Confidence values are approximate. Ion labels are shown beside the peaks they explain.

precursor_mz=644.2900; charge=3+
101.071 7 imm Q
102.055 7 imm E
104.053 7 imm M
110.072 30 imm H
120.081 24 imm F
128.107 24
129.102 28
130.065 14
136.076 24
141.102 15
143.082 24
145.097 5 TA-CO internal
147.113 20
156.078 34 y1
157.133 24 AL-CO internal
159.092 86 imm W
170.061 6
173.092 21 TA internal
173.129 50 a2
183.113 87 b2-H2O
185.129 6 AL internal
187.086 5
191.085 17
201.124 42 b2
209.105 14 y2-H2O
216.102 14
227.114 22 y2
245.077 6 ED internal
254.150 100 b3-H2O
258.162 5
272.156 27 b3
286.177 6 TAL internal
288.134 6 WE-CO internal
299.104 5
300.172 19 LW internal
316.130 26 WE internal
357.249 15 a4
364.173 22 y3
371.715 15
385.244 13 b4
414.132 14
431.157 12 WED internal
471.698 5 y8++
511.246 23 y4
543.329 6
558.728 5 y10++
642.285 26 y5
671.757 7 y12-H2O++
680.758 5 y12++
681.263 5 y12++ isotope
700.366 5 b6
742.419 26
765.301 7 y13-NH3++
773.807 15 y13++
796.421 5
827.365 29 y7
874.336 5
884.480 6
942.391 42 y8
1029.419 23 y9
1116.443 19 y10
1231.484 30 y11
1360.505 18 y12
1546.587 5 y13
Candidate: VTALWEDSSN[+0.9840]GQMFHAH [high]
Modifications: deamidation on N10
Share of listed intensity explained: 78%
Backbone bonds with an ion: 14 of 16
Species: Homo sapiens
Neutral mass: 1929.848 Da
Order not fixed by the main ion series: V1-T2, G11-Q12

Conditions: Material from Homo sapiens was analysed. Sample conditions: material: cell line. Peptides were fragmented with HCD.